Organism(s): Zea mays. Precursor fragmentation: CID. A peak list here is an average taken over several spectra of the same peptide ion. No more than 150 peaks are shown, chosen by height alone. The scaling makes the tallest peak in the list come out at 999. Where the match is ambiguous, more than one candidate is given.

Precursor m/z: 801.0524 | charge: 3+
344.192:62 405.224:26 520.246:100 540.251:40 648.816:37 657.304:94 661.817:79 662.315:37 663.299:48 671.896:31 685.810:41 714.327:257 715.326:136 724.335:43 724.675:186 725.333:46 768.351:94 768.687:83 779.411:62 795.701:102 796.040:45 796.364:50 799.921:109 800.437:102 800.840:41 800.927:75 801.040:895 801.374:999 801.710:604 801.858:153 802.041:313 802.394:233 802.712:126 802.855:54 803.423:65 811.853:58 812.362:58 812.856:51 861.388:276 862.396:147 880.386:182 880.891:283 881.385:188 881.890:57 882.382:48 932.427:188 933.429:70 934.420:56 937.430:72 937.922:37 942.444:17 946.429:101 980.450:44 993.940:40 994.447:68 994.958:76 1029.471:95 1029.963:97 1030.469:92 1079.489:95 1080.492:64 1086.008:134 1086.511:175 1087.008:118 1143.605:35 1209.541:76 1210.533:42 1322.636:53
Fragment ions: 344.192 [b3], 405.224 [y3], 520.246 [y4], 540.251 [y9++], 657.304 [y5], 661.817 [b12++], 662.315 [b12++ isotope], 714.327 [y6], 715.326 [y6 isotope], 724.335 [y19+++], 779.411 [b7], 801.040 [p+++], 801.374 [p+++ isotope], 801.710 [p+++ 2nd isotope], 802.041 [p+++ 3rd isotope], 811.853 [y14++], 812.362 [y14++ isotope], 812.856 [y14++ 2nd isotope], 861.388 [y7], 862.396 [y7 isotope], 880.386 [y15++], 880.891 [y15++ isotope], 881.385 [y15++ 2nd isotope], 881.890 [y15++ 3rd isotope], 932.427 [y8], 933.429 [y8 isotope], 934.420 [y8 2nd isotope], 993.940 [y17++], 994.447 [y17++ isotope], 994.958 [y17++ 2nd isotope], 1029.471 [y18++], 1029.963 [y18++ isotope], 1030.469 [y18++ 2nd isotope], 1079.489 [y9], 1080.492 [y9 isotope], 1086.008 [y19++], 1086.511 [y19++ isotope], 1087.008 [y19++ 2nd isotope], 1209.541 [b11], 1210.533 [b11 isotope], 1322.636 [b12]
Candidates, best first:
- VMLANLHGEEDIFAFGHDVMR: 99%
Modified residues: none
Formula: C106H161N29O31S2
Cleavages seen: 13 of 20
Order taken from the database: V1-M2, N5-L6, G8-D11, V19-R21